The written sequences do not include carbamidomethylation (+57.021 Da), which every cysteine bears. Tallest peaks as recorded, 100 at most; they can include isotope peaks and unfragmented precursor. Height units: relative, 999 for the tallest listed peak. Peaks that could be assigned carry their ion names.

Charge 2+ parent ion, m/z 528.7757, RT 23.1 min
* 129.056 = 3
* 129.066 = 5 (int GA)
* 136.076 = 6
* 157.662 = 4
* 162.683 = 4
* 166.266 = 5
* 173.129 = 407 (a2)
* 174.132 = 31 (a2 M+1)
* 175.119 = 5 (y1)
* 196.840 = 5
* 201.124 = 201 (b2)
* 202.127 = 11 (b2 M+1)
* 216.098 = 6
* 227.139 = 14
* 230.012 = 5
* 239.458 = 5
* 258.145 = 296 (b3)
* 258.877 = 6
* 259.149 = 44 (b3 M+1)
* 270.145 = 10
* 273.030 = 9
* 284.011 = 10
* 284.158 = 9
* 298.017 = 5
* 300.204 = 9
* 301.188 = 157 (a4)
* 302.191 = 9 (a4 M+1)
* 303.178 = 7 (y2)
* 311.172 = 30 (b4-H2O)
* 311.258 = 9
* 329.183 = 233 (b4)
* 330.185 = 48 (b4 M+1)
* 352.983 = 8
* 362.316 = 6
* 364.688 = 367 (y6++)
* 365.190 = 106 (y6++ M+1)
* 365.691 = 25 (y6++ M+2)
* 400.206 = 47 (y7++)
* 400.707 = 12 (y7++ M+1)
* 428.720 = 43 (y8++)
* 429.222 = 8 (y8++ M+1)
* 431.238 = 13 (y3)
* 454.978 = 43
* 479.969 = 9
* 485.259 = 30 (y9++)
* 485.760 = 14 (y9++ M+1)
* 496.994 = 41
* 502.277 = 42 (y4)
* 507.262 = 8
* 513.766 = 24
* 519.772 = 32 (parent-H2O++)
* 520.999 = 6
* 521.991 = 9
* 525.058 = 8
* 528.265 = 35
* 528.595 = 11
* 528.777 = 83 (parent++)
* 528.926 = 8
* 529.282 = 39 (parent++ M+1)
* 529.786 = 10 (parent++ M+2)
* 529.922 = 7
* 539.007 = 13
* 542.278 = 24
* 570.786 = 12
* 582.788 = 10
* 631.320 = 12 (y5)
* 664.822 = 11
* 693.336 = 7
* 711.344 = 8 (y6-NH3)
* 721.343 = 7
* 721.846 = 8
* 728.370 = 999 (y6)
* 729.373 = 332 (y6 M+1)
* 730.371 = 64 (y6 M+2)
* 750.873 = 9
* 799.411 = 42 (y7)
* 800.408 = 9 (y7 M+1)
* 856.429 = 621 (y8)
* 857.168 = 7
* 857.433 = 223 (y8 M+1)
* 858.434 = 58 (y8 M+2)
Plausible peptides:
1) SIGAPEAQQR	99%
Modifications: none
Elemental formula: C43H73N15O16
Theoretical neutral mass: 1055.5360 Da
Mass error: +0.8 ppm
Share of listed intensity explained: 91%
Cleavages seen: 9 of 9
From protein: Surfactant protein C (SFTPC, P11686)
Neutral mass: 1055.537 Da

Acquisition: The sample was prepared from Homo sapiens. Fragmented by HCD.